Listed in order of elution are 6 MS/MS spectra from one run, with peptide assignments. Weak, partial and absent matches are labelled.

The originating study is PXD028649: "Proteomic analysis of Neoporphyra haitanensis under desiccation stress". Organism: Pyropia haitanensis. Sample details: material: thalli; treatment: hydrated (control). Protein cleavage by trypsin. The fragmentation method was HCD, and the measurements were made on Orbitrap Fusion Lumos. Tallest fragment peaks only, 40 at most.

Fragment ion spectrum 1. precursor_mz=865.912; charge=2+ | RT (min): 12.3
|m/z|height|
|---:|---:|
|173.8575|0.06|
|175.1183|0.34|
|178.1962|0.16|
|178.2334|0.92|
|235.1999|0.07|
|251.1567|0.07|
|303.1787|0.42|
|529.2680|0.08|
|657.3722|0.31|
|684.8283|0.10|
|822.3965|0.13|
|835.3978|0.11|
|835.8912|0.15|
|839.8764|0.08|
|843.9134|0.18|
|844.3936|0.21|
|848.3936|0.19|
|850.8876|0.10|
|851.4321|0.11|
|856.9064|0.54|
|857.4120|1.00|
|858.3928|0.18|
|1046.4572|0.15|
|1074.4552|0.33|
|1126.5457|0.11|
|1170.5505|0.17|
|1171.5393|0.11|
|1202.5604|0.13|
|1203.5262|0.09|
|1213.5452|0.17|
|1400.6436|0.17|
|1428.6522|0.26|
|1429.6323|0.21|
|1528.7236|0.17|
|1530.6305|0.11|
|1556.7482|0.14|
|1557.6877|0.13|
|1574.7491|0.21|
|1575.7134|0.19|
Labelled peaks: 857.41 prec-17^2; 856.91 prec-18^2; 303.18 y3; 175.12 y1; 1074.46 b9; 657.37 y6; 1428.65 b12; 1400.64 a12; 1213.55 y11-17; 1046.46 a9; 1202.56 b10; 529.27 y5
Top candidate: YSLHSYATEKPEGAR plus a sodium ion in place of a proton (+21.982 Da), site not determined (0.30); alternatively something unlisted (0.70)

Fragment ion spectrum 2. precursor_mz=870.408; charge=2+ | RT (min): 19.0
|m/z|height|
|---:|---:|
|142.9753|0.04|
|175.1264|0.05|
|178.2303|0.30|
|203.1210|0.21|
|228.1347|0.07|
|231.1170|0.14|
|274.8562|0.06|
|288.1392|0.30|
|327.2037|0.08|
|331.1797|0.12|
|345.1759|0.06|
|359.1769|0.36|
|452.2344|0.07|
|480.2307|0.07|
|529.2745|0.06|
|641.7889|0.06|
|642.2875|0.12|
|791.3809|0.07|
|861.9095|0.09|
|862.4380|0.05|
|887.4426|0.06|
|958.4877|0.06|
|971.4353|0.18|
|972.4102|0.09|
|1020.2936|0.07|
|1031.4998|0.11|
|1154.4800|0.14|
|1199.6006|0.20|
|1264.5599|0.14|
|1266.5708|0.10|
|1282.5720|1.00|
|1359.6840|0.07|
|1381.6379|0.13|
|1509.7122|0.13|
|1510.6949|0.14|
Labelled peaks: 1282.57 y11; 359.18 b4; 288.14 b3; 203.12 a2; 971.44 y8; 1264.56 y11-18; 231.12 b2; 1509.71 y14; 1381.64 y12; 331.18 a4; 327.20 internal VGAV; 228.13 internal VGA; 641.79 y11^2
Top candidate: MVGAVPVDGYQHTESK and a sodium ion in place of a proton (+21.982 Da), position not fixed by the fragments (0.40); alternatively something unlisted (0.60)

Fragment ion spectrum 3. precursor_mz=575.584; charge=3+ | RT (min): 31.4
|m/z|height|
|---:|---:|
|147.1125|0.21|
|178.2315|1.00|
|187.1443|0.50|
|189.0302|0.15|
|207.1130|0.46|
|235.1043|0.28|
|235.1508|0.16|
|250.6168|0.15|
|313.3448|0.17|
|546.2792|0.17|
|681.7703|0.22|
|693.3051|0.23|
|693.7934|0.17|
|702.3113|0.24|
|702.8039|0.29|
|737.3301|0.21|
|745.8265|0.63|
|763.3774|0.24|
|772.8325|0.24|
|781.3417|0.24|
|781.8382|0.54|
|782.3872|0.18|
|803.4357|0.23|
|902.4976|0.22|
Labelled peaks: 745.83 y13^2; 207.11 a2; 235.10 b2; 772.83 y14-17^2; 781.34 y14^2; 702.31 y12^2; 693.31 y12-18^2; 147.11 y1; 693.79 y12-17^2
Top candidate: YASPESVEENYIASK and a calcium ion in place of two protons (+37.947 Da), position not fixed by the fragments (0.40); alternatively something unlisted (0.60)

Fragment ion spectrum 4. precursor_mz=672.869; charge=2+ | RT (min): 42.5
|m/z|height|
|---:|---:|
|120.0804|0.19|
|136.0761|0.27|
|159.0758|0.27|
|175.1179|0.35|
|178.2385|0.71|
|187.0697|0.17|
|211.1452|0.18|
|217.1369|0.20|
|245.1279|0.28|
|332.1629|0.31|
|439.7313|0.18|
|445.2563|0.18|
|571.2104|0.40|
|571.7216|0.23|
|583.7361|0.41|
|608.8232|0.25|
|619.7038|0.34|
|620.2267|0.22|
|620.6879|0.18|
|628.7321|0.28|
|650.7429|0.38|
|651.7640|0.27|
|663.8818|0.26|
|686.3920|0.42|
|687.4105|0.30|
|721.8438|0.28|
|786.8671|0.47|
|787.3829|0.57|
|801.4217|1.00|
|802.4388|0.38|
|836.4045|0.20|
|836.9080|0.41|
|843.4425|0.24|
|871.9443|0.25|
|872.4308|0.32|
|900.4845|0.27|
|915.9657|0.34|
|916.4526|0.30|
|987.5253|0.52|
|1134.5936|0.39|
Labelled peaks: 801.42 y8; 987.53 y10; 686.39 y7; 1134.59 y11; 175.12 y1; 332.16 internal PFS; 900.48 b9; 120.08 immonium F; 211.15 b2; 445.26 y4
Top candidate: LPFSVN[+0.9840]GALAQAR (0.99)
Mods: deamidation on N6; Theoretical neutral mass: 1343.7197 Da; Backbone bonds with an ion: 6 of 12; From protein: Uncharacterized protein (I4F81_009712, A0ACC3CAT4)

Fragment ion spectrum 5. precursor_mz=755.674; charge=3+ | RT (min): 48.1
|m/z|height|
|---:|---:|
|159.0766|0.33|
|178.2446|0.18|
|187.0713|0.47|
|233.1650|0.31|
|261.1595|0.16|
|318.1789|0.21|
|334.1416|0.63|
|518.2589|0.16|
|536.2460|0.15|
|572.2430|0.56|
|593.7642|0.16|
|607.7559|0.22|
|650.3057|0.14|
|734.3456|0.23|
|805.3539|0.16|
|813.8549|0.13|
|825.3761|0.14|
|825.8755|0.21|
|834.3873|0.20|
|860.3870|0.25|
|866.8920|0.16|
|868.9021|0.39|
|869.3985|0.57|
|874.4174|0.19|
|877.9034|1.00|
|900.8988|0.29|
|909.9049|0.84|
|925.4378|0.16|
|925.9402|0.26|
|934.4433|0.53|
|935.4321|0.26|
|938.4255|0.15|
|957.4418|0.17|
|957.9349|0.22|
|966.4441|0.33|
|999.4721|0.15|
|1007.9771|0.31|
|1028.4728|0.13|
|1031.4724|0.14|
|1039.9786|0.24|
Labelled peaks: 877.90 y17-64^2; 909.90 y17^2; 334.14 b3; 934.44 y18-64^2; 187.07 b2; 966.44 y18^2; 159.08 a2; 1007.98 y19-64^2; 900.90 y17-18^2; 860.39 b8-17; 1039.98 y19^2; 734.35 prec-64^3; 957.93 y18-17^2; 318.18 y3; 957.44 y18-18^2; 261.16 y2; 518.26 y5; 938.43 y9; 1031.47 y19-17^2
Top candidate: GEFLSNTQLDALSSM[+15.9949]VAEGNK + a calcium ion in place of two protons (+37.947 Da) (site open) (0.40); alternatively something unlisted (0.60)

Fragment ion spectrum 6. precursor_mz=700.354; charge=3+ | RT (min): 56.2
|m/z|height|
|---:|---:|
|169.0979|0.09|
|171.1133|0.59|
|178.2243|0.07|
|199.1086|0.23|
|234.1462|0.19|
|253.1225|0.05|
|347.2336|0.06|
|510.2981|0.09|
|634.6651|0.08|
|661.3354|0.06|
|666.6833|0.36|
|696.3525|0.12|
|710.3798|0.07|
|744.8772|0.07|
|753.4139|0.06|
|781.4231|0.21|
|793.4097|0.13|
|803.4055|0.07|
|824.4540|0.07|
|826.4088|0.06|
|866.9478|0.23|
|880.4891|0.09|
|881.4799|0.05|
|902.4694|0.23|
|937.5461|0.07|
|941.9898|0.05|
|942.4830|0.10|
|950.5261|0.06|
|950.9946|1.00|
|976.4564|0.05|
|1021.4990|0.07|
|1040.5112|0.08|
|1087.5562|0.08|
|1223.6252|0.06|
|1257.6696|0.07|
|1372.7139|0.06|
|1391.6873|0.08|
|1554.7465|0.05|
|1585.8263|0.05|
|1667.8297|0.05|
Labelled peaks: 950.99 y19^2; 171.11 a2; 902.47 y18^2; 866.95 y17^2; 199.11 b2; 781.42 y7; 234.15 y2; 793.41 y16^2; 942.48 y19-17^2; 880.49 y8; 510.30 y4; 710.38 y6; 347.23 y3; 1585.83 y16; 941.99 y19-18^2
Top candidate: TPPAFGGIDGVNAVAAEYLSK and a sodium ion in place of a proton (+21.982 Da), position not fixed by the fragments (0.40); alternatively something unlisted (0.60)